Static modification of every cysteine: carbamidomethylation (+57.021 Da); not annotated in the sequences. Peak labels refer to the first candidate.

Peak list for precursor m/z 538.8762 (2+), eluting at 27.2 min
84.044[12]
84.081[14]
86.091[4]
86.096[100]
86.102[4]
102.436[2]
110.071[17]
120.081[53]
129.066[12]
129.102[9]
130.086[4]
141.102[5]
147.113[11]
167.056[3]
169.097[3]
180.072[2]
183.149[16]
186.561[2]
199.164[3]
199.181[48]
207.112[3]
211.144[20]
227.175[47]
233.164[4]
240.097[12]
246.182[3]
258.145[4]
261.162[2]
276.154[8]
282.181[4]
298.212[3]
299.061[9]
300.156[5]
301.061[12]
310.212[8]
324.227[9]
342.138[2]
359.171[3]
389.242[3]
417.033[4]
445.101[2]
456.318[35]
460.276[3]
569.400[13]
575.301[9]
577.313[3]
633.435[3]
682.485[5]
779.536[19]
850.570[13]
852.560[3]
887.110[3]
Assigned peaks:
86.10	imm. L/I
199.18	a2
227.18	b2
456.32	y4
211.14	int(PI)
779.54	y7
183.15	int(PI-CO)
84.08	imm. K-NH3
569.40	y5
850.57	y8
147.11	y1
129.10	y1-H2O
324.23	int(PIL)
310.21	int(PLV)
141.10	int(AP-CO)
682.49	y6
130.09	y1-NH3
282.18	int(LAP)
298.21	b3
246.18	y2
169.10	int(AP)
633.44	int(PILPLV)
Peptide candidates:
1. LLAPILPLVK	99%
Modified residues: none; Error: +0.9 ppm; Matched intensity: 65%; Bonds covered: 7 of 9; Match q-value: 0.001; Residues whose order the peaks leave open: P7-L8

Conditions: Experimental condition: organism: Helicobacter pylori. The protease here was trypsin.